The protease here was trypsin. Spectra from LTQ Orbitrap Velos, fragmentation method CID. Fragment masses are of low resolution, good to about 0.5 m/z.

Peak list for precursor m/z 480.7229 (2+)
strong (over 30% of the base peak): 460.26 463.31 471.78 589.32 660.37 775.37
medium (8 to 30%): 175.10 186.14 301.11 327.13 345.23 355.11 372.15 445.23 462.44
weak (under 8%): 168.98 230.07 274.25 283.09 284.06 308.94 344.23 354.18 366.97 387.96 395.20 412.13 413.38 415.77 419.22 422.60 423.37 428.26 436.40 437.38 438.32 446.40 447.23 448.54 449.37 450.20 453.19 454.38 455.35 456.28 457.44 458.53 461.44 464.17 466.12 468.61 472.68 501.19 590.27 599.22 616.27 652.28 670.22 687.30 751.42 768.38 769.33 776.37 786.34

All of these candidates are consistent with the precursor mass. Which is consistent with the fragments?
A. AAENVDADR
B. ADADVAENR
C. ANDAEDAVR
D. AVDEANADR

Answer: C, ANDAEDAVR.

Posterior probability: 99%
Annotation:
mz,ion
168.98,b2-NH3+
175.10,y1+
186.14,b2+
274.25,y2+
284.06,b3-NH3+
301.11,b3+
327.13,y3-H2O+
345.23,y3+
354.18,b4-H2O+
355.11,b4-NH3+
372.15,b4+
445.23,y8++
460.26,y4+
461.44,y4+ iso1
471.78,precursor-H2O++
501.19,b5+
589.32,y5+
590.27,y5+ iso1
599.22,b6-NH3+
616.27,b6+
660.37,y6+
670.22,b7-NH3+
687.30,b7+
769.33,b8-NH3+
775.37,y7+
776.37,y7+ iso1
786.34,b8+